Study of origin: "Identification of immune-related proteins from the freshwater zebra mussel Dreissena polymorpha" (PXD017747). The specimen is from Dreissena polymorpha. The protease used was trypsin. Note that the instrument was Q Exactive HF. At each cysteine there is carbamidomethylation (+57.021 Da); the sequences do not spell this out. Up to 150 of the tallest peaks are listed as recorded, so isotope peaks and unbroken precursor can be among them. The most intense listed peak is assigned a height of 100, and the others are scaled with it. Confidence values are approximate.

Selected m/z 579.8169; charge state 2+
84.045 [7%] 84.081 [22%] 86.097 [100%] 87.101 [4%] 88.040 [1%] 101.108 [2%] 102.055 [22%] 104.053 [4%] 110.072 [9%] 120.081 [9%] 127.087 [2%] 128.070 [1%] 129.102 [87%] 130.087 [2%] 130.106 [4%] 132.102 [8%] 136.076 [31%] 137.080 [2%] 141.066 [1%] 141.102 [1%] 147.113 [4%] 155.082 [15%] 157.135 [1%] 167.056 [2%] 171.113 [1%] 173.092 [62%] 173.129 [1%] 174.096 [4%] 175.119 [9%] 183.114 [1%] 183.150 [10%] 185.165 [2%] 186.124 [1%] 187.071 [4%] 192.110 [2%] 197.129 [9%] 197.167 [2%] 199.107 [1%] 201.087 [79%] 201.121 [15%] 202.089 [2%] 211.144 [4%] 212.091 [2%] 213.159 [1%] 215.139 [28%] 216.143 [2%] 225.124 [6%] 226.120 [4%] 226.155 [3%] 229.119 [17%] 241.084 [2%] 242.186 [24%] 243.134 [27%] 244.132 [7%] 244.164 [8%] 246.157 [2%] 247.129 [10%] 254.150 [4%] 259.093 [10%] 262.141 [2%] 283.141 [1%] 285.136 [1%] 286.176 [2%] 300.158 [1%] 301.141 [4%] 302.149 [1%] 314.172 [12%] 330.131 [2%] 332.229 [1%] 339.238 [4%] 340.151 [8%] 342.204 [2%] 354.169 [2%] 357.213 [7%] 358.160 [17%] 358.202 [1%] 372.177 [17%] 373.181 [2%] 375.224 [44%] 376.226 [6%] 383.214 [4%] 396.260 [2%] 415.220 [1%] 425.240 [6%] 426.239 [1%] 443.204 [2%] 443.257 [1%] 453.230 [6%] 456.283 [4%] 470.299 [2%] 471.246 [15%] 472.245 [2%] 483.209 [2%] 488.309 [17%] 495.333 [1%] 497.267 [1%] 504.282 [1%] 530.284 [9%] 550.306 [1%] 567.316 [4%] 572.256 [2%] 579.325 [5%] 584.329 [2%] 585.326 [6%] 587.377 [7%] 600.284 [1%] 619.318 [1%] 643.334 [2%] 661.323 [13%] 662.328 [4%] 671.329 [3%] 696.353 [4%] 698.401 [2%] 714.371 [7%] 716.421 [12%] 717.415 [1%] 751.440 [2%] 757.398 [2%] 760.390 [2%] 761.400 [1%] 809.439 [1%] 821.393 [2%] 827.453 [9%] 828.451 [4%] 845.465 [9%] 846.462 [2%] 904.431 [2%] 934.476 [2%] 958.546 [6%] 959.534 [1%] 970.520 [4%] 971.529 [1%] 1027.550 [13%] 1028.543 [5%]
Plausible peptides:
1. AELEEVIKDI (prob. 0.99)
PTMs: none; Elemental formula: C51H87N11O19; Precursor mass error: +1.1 ppm; Intensity explained: 62%; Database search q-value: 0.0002; Source protein: Proteasome subunit alpha type (DPMN_004024, A0A9D4RSL6); Location: 232-241; Taxon: Dreissena polymorpha; Precursor neutral mass: 1157.619 Da; Order not shown by the fragments: A1-E2
Labelled peaks:
86.10: immonium L/I
201.09: b2
173.09: a2
375.22: y3
215.14: int. EL-CO
243.13: int. EL
242.19: int. IK
84.08: immonium K-NH3
102.06: immonium E
372.18: int. ELE
358.16: int. EEV
229.12: y2-H2O
488.31: y4
471.25: int. LEEV
716.42: y6
314.17: b3
259.09: int. EE
247.13: y2
845.47: y7
827.45: y7-H2O
340.15: int. EEV-H2O
132.10: y1
357.21: y3-H2O
84.05: immonium E-H2O
587.38: y5
958.55: y8
376.23: y3 isotope
225.12: int. EL-H2O
456.28: int. VIKD
828.45: y7-H2O isotope
174.10: a2 isotope
87.10: immonium L/I isotope
671.33: b6
185.17: int. VI-CO
572.26: b5
846.46: y7 isotope
342.20: int. EVI
101.11: immonium K
354.17: int. ELE-H2O
470.30: y4-H2O
472.25: int. LEEV isotope
241.08: int. EE-H2O
286.18: a3
202.09: b2 isotope
373.18: int. ELE isotope
216.14: int. EL-CO isotope
643.33: a6
213.16: int. VI
88.04: immonium D